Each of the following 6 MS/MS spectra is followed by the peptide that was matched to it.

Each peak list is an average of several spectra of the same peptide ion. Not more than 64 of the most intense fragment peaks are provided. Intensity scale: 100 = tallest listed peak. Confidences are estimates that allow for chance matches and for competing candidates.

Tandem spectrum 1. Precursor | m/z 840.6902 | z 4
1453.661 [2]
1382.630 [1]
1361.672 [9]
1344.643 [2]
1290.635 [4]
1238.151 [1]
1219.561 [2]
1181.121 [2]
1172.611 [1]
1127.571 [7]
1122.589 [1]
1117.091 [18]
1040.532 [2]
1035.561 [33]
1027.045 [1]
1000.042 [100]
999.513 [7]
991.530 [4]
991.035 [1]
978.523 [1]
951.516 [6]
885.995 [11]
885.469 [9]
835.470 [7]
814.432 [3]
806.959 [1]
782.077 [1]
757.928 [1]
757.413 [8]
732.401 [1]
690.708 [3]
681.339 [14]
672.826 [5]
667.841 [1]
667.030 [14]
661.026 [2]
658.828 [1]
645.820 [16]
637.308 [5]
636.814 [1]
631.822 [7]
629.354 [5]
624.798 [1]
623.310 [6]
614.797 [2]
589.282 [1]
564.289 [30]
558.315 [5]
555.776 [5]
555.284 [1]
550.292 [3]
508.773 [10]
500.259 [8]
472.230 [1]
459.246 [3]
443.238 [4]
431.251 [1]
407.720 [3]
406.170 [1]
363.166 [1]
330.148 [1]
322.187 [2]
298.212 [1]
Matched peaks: 322.187 b3; 330.148 int(PMT); 363.166 int(QYA); 406.170 int(NQY); 407.720 b8++; 431.251 a4; 443.238 b9++; 459.246 b4; 500.259 b10++; 555.284 b11-H2O++; 555.776 b11-NH3++; 558.315 b5; 564.289 b11++; 629.354 b6; 636.814 b12-H2O++; 637.308 b12-NH3++; 645.820 b12++; 667.030 y18+++; 672.826 b13-NH3++; 681.339 b13++; 690.708 y19+++; 732.401 y6; 757.413 b7; 806.959 y14++; 814.432 b8; 835.470 y15++; 885.469 b9; 885.995 y16++; 951.516 y17++; 991.035 y18-H2O++; 991.530 y18-NH3++; 999.513 b10; 1000.042 y18++; 1027.045 y19-NH3++; 1035.561 y19++; 1117.091 y20++; 1127.571 b11; 1172.611 y21-NH3++; 1181.121 y21++; 1238.151 y22++; 1290.635 b12; 1344.643 b13-NH3; 1361.672 b13
Possible peptides: {"LAHHVAQGANQYAPMTGVQALREAIAQKTER": "99%"}

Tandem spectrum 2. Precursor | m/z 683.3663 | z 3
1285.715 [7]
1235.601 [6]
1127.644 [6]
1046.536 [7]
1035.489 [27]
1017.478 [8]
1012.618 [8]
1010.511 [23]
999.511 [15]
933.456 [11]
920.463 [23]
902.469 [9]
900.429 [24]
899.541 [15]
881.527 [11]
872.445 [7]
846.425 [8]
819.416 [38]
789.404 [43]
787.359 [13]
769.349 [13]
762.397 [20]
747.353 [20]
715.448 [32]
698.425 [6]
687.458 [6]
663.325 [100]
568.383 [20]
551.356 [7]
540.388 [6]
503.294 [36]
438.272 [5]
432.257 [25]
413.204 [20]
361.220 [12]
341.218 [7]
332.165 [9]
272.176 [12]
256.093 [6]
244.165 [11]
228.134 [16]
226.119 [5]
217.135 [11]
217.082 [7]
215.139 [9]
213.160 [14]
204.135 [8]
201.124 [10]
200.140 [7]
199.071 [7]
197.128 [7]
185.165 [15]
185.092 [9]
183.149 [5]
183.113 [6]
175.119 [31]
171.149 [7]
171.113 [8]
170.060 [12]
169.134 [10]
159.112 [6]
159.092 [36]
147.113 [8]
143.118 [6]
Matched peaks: 175.119 y1; 332.165 y6++; 361.220 y3; 413.204 int(PSID); 432.257 y4; 438.272 b4-H2O; 503.294 y5; 551.356 b5-H2O; 663.325 y6; 698.425 b6-H2O; 762.397 y7; 819.416 y8; 920.463 y9; 1017.478 y10-H2O; 1035.489 y10; 1235.601 y12
Possible peptides: {"KVLN(deam)IFPSIDTGVC(cam)AASVR": "99%"}

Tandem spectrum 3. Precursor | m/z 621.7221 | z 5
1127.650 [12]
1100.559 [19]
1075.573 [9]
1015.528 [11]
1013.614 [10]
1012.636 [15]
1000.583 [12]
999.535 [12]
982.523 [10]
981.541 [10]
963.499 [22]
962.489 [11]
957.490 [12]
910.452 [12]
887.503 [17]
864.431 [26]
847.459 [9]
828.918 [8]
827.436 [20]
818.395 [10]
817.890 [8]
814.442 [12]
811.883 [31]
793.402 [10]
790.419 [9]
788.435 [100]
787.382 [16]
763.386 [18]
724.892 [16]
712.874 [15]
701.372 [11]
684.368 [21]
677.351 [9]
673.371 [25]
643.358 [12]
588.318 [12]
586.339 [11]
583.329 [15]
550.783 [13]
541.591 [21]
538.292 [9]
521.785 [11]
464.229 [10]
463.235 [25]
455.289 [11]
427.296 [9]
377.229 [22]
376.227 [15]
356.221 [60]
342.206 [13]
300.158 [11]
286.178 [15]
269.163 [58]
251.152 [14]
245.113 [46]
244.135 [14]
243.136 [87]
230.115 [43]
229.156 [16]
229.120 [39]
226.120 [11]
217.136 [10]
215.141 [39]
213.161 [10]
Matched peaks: 226.120 int(GPA); 229.120 b2; 251.152 y2-H2O; 269.163 y2; 300.158 int(DIA); 342.206 b3; 538.292 b10++; 550.783 y9++; 586.339 y5; 643.358 b12++; 677.351 y18+++; 684.368 y12++; 701.372 y6; 712.874 y13++; 724.892 b13++; 790.419 b14++; 793.402 y22+++; 828.918 y15++; 864.431 y7; 910.452 y16++; 963.499 y8; 1015.528 y18++; 1075.573 b10; 1100.559 y9
Possible peptides: {"LDIAWKGPGHPLYMTGPAVHVYDGFIHL": "99%"}

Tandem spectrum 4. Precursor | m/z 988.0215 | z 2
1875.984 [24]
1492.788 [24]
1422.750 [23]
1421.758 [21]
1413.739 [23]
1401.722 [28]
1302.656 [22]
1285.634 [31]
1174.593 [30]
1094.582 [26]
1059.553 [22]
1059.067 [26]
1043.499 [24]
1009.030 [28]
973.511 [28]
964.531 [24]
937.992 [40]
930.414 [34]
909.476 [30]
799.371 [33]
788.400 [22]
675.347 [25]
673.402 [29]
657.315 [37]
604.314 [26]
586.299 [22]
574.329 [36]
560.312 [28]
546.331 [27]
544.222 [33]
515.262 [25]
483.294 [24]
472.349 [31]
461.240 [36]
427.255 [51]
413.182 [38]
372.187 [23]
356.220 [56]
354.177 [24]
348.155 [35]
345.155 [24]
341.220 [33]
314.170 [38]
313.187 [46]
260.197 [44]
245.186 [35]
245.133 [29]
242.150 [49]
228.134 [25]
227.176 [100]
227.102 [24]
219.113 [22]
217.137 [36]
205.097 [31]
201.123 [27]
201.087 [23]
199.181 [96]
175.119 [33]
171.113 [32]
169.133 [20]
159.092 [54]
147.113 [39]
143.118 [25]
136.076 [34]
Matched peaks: 159.092 imm. W; 199.181 a2; 227.176 b2; 245.186 y2; 314.170 int(LEA); 348.155 int(EAF); 356.220 b3; 372.187 int(VQSG); 413.182 int(PEW); 427.255 b4; 461.240 int(LEAF); 544.222 int(PEWM); 546.331 a5; 574.329 b5; 657.315 int(PEWMI); 788.400 y6; 1059.553 b10; 1174.593 y10; 1285.634 y11-NH3; 1302.656 y11; 1401.722 y12; 1413.739 b13
Possible peptides: {"LLEAFVQSGNKPEWMIL": "99%"}

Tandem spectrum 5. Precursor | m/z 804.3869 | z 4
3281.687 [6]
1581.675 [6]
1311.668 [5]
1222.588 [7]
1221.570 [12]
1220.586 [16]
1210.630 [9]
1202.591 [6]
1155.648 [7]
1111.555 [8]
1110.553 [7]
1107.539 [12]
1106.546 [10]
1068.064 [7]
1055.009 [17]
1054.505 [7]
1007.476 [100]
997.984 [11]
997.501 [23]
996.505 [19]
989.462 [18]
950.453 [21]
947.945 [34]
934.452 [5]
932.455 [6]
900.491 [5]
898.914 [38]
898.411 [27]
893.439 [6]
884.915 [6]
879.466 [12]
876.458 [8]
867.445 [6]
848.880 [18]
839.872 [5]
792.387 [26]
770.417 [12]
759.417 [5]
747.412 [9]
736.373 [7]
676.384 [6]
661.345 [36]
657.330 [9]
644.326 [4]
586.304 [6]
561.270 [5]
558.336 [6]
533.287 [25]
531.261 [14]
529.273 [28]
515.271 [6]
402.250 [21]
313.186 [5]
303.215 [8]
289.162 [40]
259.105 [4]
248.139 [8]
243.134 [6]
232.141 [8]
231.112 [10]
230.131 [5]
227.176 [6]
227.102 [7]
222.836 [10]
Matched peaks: 232.141 y2; 289.162 y3; 402.250 y4; 531.261 b4; 533.287 y5; 644.326 y6-NH3; 661.345 y6; 792.387 y7; 839.872 b14-H2O++; 848.880 b14++; 893.439 y8; 898.411 b15++; 898.914 b15++ isotope; 932.455 y9-H2O; 947.945 b16++; 950.453 y9; 989.462 y10-H2O; 997.501 b17++; 997.984 y19-H2O++; 1007.476 y10; 1055.009 b18++; 1106.546 y11; 1107.539 y11 isotope; 1221.570 y12; 1222.588 y12 isotope
Possible peptides: {"KWTDQSGQDRYTTEVVVN(deam)VGGTMQMLGGR": "99%"}

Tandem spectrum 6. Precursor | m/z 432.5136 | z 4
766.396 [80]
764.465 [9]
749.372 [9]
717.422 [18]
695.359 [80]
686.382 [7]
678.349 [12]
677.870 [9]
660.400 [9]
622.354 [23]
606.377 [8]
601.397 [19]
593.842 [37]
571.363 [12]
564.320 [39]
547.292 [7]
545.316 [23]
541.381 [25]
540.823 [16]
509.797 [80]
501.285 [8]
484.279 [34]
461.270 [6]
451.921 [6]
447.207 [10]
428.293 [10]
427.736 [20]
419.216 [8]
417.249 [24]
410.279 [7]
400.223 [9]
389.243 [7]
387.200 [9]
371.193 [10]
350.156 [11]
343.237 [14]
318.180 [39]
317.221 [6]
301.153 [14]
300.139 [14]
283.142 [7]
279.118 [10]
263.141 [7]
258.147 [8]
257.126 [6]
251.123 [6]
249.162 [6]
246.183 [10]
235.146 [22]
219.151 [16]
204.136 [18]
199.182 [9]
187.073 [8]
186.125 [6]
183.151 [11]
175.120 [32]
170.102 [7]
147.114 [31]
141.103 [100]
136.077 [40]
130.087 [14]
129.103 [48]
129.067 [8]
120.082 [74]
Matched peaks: 136.077 imm. Y; 175.120 y1; 258.147 int(SAV); 410.279 b4-H2O; 428.293 b4; 461.270 y8++; 501.285 y9-NH3++; 509.797 y9++; 545.316 y10++; 593.842 y11++
Possible peptides: {"KVISLPAPLRGSAVYR": "90%"}

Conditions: Species of origin: Escherichia coli. These are HCD spectra.